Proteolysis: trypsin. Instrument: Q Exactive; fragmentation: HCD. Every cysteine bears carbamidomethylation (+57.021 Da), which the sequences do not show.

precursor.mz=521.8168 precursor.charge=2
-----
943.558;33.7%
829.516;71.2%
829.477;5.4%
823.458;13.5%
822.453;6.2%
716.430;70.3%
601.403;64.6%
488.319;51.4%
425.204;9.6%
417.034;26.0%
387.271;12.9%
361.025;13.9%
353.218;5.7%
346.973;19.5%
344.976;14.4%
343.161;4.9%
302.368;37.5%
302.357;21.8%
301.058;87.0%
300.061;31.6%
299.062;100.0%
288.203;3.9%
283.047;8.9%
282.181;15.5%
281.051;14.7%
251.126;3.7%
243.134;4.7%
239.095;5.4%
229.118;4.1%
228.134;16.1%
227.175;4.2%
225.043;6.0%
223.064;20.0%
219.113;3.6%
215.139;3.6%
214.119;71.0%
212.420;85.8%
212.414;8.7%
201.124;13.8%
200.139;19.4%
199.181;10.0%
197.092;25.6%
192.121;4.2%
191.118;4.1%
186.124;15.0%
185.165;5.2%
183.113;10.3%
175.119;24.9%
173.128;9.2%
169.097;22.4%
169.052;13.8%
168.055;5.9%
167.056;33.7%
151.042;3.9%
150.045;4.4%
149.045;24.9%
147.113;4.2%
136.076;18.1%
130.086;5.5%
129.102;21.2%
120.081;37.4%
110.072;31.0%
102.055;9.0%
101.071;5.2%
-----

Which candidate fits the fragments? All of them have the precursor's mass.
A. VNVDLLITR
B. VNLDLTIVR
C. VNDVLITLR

B
Matched fragment ions of the b and y series: 4 for A, 8 for B and 5 for C.

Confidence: 0.99
Peaks accounted for:
y1	175.119
y3	387.271
y4	488.319
y5	601.403
y6	716.430
y7	829.516
y8	943.558
b2	214.119
b2-17	197.092
b4-17	425.204
a2	186.124
internal NLD	343.161